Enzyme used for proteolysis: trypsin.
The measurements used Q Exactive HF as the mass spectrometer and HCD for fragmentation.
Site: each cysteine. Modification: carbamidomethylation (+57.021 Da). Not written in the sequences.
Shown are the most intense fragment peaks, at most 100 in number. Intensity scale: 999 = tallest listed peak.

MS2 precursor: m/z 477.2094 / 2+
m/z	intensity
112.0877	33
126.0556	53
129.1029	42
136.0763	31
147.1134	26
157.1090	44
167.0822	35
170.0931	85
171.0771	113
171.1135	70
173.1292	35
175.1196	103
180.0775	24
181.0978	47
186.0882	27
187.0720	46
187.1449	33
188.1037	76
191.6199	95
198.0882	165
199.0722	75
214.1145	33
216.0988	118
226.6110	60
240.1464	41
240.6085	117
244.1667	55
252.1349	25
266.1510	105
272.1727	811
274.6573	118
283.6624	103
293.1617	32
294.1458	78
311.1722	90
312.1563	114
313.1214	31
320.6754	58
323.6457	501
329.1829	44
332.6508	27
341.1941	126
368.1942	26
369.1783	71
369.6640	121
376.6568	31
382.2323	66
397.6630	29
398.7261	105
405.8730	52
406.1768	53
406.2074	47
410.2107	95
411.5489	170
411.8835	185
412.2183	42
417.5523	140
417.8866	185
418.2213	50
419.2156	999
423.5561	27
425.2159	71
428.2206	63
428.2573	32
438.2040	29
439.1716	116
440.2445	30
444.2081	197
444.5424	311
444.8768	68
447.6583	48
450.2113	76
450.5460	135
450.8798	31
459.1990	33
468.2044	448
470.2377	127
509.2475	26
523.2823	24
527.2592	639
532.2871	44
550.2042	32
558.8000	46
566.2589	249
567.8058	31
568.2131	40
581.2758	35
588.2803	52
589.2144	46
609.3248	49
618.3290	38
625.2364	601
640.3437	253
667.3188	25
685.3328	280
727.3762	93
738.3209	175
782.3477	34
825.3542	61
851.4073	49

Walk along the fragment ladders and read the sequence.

The precursor ion (m/z 477.2094, charge 2+) has a neutral mass of 952.404 Da.

The y ions, taken from the C-terminus, build up from water plus a proton (19.018):
y1 175.1196: +156.1018 = R
y2 272.1727: +97.0531 = P
y3 439.1716: +166.9989 = S(+79.97)
y4 568.2131: +129.0415 = E
y5 625.2364: +57.0233 = G
y6 738.3209: +113.0845 = L/I
y7 825.3542: +87.0333 = S
From the last y ion up to MH+: 128.06 = Q

Here is the b series, read from the N-terminus and starting from a proton (1.007):
b2 216.0988: +215.0915 = a gap (could be N + T, or Q + S, in either order)
b3 329.1829: +113.0841 = L/I

Spectrum assigned to QSLGES(ph)PR (calc. 952.402 Da). Note that the steps do not separate L from I.

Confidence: confident, 99%
Assigned peaks: 112.0877 = immonium R-NH3, 157.1090 = y1-H2O+, 171.1135 = internal-LG, 175.1196 = y1+, 187.0720 = internal-GE, 188.1037 = a2+, 198.0882 = b2-H2O+, 199.0722 = b2-NH3+, 216.0988 = b2+, 272.1727 = y2+, 311.1722 = b3-H2O+, 312.1563 = b3-NH3+, 313.1214 = y5++, 320.6754 = y6-H3PO4++, 329.1829 = b3+, 341.1941 = y3-H3PO4+, 368.1942 = b4-H2O+, 369.1783 = b4-NH3+, 369.6640 = y6++, 428.2206 = prec-H3PO4++, 439.1716 = y3+, 468.2044 = prec-H2O++, 470.2377 = y4-H3PO4+, 527.2592 = y5-H3PO4+, 550.2042 = y4-H2O+, 568.2131 = y4+, 625.2364 = y5+, 640.3437 = y6-H3PO4+, 727.3762 = y7-H3PO4+, 738.3209 = y6+, 825.3542 = y7+